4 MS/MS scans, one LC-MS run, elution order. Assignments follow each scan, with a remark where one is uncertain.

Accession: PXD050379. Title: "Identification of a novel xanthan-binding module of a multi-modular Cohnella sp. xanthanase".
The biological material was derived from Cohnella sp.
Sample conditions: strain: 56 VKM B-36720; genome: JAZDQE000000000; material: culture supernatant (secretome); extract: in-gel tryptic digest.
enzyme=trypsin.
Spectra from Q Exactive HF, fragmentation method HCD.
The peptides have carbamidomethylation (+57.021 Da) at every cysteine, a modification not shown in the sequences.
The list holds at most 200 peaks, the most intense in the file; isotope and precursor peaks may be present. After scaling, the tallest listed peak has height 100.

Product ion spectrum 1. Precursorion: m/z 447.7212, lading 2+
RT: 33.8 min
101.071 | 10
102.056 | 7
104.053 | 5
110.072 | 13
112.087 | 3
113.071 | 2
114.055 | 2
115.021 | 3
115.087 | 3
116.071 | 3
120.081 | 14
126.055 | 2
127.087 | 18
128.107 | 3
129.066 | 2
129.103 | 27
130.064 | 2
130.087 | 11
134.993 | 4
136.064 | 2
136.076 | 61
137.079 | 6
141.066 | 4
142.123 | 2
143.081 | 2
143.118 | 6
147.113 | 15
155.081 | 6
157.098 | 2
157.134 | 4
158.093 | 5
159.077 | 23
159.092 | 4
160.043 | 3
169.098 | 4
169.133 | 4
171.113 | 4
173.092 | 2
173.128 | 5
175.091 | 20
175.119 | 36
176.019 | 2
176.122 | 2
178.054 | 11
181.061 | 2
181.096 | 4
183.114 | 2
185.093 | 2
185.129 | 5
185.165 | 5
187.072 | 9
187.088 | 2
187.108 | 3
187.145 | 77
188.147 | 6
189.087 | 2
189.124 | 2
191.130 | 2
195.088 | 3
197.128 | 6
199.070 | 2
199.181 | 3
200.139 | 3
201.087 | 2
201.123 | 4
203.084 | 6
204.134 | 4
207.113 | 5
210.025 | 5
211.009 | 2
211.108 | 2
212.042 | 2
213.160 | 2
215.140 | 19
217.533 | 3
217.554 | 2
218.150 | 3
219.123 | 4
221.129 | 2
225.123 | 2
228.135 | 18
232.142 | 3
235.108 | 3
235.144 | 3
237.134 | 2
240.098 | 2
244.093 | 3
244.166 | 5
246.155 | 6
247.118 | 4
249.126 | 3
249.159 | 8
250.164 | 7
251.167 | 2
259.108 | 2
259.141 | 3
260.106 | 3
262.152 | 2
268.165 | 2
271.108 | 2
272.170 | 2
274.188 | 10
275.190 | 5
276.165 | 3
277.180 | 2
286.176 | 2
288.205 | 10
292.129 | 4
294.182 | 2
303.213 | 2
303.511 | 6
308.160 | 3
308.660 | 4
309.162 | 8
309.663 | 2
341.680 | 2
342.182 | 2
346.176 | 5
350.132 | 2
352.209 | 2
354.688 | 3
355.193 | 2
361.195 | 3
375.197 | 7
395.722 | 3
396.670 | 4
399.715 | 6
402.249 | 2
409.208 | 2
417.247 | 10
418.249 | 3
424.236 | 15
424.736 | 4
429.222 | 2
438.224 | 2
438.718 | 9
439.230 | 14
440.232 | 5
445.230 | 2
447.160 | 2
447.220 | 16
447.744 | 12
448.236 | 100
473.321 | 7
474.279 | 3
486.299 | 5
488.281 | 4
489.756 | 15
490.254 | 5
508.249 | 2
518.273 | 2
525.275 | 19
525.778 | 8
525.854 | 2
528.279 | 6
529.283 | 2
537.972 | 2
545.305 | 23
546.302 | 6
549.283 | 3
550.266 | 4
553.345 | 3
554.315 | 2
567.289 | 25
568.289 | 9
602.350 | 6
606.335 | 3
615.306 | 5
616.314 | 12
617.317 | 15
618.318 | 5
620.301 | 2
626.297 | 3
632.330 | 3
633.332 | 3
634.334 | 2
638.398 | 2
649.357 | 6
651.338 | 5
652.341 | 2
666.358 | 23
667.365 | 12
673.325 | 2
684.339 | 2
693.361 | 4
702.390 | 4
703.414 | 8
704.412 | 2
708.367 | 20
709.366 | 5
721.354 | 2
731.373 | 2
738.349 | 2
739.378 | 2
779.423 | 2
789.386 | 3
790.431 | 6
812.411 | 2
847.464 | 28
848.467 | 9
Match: DAYQELR
Posterior probability: 0.70
Alternative assignments: none close
Ions assigned: 175.119 y1+, 288.205 y2+, 417.247 y3+, 545.305 y4+, 708.367 y5+, 354.688 y5++, 187.072 b2+, 350.132 b3+, 158.093 y1-NH3+, 528.279 y4-NH3+, 346.176 y5-NH3++, 159.077 a2+, 438.718 precursor-H2O++, 101.071 immonium Q, 102.056 immonium E, 112.087 immonium R-NH3, 136.076 immonium Y, 137.079 immonium Y M+1, 176.122 y1+ M+1, 355.193 y5++ M+1, 418.249 y3+ M+1, 529.283 y4-NH3+ M+1, 709.366 y5+ M+1

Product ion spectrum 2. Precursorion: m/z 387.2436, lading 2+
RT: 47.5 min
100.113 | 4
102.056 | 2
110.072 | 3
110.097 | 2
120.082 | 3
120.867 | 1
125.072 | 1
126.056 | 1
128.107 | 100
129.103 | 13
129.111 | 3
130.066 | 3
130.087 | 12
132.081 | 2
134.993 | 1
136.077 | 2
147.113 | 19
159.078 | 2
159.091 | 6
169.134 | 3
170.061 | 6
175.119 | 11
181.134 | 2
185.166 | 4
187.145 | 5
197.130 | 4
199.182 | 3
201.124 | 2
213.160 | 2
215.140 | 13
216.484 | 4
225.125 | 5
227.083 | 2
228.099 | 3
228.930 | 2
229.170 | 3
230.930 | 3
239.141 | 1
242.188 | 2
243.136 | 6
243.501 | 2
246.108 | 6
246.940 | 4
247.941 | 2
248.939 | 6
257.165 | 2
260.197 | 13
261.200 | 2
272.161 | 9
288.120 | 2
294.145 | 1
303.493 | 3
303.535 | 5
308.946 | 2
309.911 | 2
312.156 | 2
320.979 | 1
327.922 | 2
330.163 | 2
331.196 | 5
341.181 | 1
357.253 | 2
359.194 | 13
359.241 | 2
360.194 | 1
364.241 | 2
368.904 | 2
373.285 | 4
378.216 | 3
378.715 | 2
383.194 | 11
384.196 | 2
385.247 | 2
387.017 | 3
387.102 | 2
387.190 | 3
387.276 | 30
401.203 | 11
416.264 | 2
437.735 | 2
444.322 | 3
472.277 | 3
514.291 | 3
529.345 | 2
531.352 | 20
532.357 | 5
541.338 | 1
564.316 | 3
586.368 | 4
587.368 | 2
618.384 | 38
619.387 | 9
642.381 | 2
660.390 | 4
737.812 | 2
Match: IESALIK
Posterior probability: 0.95
Alternative assignments: none close
Modified residues: none
Mass error: +4.1 ppm
Ions assigned: 147.113 y1+, 260.197 y2+, 373.285 y3+, 444.322 y4+, 531.352 y5+, 660.390 y6+, 243.136 b2+, 330.163 b3+, 401.203 b4+, 514.291 b5+, 129.103 y1-H2O+, 130.087 y1-NH3+, 242.188 y2-H2O+, 642.381 y6-H2O+, 225.125 b2-H2O+, 312.156 b3-H2O+, 383.194 b4-H2O+, 215.140 a2+, 272.161 int SAL, 288.120 int ESA, 385.247 int SALI, 102.056 immonium E, 261.200 y2+ M+1, 384.196 b4-H2O+ M+1, 532.357 y5+ M+1

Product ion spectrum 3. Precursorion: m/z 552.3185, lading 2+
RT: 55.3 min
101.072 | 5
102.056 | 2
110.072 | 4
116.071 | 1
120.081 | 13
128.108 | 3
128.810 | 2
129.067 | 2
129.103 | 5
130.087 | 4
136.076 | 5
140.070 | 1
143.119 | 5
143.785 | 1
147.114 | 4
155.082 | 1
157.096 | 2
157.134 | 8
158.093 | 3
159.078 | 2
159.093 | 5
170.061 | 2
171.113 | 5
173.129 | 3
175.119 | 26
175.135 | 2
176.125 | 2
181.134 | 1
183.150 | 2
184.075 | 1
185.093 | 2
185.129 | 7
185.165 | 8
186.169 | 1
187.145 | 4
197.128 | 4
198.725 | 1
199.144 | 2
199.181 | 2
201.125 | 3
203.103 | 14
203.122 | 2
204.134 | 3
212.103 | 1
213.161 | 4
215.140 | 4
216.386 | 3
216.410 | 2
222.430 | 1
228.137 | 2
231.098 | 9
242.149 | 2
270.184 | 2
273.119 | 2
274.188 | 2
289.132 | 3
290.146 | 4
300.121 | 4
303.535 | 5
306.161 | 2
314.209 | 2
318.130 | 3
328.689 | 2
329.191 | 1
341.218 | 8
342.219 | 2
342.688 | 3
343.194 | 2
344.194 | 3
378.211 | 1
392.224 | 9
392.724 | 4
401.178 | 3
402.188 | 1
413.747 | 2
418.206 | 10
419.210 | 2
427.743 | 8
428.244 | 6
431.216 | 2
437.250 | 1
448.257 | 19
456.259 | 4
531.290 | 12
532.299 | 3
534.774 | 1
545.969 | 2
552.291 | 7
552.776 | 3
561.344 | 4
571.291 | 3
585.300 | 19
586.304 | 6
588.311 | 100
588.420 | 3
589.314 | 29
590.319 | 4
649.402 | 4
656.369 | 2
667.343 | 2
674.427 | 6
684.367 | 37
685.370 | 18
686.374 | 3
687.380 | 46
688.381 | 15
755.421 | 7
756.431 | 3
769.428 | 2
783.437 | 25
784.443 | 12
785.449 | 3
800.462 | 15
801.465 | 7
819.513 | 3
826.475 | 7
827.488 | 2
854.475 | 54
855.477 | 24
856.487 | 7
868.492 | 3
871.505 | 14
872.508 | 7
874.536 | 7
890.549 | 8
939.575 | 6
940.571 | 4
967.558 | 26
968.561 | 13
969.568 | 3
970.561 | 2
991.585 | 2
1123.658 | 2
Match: no reliable match
A peptide near this m/z would explain some peaks: ARIDEVVALVGLQDR (3+), giving 175.119 y1+, 290.146 y2+, 418.206 y3+, 456.259 b4+, 531.290 y4+, 585.300 b5+, 588.311 y5+, 684.367 b6+, 687.380 y6+, 783.437 b7+, 800.462 y7+, 854.475 b8+, 871.505 y8+, 967.558 b9+

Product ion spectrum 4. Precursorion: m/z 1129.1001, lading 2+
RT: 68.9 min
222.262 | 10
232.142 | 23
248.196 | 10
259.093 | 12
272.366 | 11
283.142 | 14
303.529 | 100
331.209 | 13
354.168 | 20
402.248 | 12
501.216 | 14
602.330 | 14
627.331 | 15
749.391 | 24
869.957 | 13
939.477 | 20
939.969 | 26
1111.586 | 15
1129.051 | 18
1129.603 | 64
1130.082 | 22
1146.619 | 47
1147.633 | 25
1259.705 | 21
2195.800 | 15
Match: EIEEIQQQIGQLVFEAAVGR
Posterior probability: 0.90
Alternative assignments: none close
Modified residues: none
Mass error: +4.7 ppm
Ions assigned: 232.142 y2+, 331.209 y3+, 402.248 y4+, 602.330 y6+, 749.391 y7+, 1146.619 y11+, 1259.705 y12+, 501.216 b4+, 354.168 b3-H2O+, 259.093 int EE